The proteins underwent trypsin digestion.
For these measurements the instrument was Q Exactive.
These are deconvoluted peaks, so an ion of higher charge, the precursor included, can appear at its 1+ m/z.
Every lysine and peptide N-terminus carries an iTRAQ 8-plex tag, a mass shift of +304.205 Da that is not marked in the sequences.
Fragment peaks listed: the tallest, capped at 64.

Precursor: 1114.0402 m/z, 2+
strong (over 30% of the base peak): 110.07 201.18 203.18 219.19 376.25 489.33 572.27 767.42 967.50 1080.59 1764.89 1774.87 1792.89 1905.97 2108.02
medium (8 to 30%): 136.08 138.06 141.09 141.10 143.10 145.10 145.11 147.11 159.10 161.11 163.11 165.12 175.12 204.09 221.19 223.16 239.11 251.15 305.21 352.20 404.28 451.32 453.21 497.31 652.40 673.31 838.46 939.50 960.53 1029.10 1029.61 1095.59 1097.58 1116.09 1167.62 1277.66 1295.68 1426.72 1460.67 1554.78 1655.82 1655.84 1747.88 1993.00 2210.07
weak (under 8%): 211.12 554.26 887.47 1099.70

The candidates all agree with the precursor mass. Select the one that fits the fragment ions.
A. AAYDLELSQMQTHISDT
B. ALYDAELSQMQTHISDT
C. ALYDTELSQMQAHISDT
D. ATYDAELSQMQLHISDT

The answer is ALYDAELSQMQTHISDT, option B. Compare the matched b and y ions: 15 for A, 19 for B, 11 for C and 7 for D.

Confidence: 99%
Interpreted peaks:
  572.27 y5
  673.31 y6
  1460.67 y13
  376.25 b1
  489.33 b2
  652.40 b3
  767.42 b4
  838.46 b5
  967.50 b6
  1080.59 b7
  1167.62 b8
  1295.68 b9
  1426.72 b10
  1554.78 b11
  1655.82 b12
  1792.89 b13
  1905.97 b14
  1993.00 b15
  2108.02 b16
  554.26 y5-18
  1277.66 b9-18
  1774.87 b13-18
  939.50 a6
  1764.89 a13
  211.12 internal TH-28
  223.16 internal HI-28
  239.11 internal TH
  251.15 internal HI
  352.20 internal THI
  453.21 internal HISD
  110.07 imm(H)
  136.08 imm(Y)
  305.21 tag ion